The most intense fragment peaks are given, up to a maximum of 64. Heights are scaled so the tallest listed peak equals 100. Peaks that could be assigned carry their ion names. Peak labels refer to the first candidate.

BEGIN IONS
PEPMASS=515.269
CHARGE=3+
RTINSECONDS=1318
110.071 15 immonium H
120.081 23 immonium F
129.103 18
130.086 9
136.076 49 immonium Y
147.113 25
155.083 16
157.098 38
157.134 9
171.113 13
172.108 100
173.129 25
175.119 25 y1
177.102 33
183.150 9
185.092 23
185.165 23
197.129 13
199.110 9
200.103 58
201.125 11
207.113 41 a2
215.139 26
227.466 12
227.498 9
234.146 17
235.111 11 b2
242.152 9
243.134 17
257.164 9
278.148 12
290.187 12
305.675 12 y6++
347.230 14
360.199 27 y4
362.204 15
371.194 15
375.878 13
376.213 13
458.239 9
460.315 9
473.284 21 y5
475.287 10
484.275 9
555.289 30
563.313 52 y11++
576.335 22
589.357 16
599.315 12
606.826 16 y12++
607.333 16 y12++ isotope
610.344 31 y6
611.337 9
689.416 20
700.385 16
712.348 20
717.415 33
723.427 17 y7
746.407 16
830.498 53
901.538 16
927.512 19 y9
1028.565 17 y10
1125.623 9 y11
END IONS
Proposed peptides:
  YAPSPTGFLHIGGAR 0.99
Modified residues: none | Monoisotopic mass: 1542.7943 Da | Intensity explained: 30% | Bonds covered: 10 of 14 | Order not shown by the fragments: Y1-A2, G7-F8, G12-A14

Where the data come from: Proteolysis was carried out with trypsin. Acquired on Q Exactive HF with HCD.